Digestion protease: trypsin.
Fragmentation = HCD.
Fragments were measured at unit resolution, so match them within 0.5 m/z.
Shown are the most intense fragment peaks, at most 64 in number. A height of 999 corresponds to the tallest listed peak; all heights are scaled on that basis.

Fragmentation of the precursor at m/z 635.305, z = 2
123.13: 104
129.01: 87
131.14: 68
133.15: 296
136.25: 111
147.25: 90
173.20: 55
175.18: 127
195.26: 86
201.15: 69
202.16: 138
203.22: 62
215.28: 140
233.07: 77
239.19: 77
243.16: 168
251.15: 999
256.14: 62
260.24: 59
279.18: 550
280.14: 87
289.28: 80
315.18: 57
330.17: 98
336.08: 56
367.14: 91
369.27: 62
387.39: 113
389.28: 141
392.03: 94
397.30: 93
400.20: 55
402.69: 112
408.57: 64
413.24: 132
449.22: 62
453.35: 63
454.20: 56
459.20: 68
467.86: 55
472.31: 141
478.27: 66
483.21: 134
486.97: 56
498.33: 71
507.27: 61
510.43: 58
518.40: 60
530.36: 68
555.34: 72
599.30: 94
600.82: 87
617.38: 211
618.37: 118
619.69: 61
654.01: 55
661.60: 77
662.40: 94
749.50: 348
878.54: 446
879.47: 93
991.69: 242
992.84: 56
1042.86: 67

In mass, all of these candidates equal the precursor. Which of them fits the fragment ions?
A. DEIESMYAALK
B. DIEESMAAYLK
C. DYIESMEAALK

C, namely DYIESMEAALK. b and y ion matches: 5 for A, 4 for B and 9 for C.

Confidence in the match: 99%
Matched peaks:
ion	m/z
a2+	251.15
b2+	279.18
y8+	878.54
y7+	749.50
y9+	991.69
imm Y	136.25
y6+	662.40
y8+ isotope	879.47
y1+	147.25
y2+	260.24
y9+ isotope	992.84